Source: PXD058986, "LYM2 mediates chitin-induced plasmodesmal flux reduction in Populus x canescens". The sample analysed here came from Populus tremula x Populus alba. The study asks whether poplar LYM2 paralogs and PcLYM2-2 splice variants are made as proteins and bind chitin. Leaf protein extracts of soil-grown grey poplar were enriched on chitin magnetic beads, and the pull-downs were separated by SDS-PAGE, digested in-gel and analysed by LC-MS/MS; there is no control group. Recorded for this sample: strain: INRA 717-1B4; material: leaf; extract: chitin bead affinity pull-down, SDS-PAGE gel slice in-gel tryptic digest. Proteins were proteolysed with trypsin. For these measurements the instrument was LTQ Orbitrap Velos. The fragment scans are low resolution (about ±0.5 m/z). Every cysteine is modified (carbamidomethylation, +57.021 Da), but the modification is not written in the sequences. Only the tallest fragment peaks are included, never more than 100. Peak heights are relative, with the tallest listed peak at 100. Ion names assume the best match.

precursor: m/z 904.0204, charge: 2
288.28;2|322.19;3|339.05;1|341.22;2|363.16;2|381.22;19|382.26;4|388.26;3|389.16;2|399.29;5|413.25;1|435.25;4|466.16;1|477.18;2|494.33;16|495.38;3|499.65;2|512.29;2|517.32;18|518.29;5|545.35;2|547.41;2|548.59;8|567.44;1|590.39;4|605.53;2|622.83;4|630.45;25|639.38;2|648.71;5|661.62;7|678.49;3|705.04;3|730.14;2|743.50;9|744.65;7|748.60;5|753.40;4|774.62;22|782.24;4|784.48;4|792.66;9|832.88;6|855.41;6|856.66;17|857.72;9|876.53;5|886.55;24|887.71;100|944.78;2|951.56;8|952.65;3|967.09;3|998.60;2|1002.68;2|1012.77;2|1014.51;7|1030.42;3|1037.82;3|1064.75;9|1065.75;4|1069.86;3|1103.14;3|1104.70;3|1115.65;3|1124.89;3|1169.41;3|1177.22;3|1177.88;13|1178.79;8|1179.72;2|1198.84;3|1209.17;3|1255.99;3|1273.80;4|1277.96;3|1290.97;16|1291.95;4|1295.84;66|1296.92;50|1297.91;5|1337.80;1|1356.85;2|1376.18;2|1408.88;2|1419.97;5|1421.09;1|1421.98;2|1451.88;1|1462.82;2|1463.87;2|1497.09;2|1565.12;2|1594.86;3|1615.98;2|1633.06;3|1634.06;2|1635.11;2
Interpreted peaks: 388.26: y3, 517.32: y4, 630.45: y5, 743.50: y6, 856.66: y7, 1069.86: y10, 1198.84: y11, 1295.84: y12, 1408.88: y13, 705.04: y13 2+, 748.60: y14 2+, 399.29: b4, 951.56: b10, 1064.75: b11, 1177.88: b12, 1290.97: b13, 1419.97: b14, 1633.06: b16, 381.22: b4-H2O, 494.33: b5-H2O, 1615.98: b16-NH3, 518.29: y4 13C, 857.72: y7 13C, 952.65: b10 13C, 1065.75: b11 13C, 1178.79: b12 13C, 1291.95: b13 13C, 1296.92: y12 13C, 1421.09: b14 13C, 1634.06: b16 13C
Match: (fo)-LVASLPEGGVLLLENVR
Confidence in the match: 80%
Close rivals: LVAS(fo)LPEGGVLLLENVR (5%)
Same sequence; the site is what is uncertain.
Observed mass: 1806.026 Da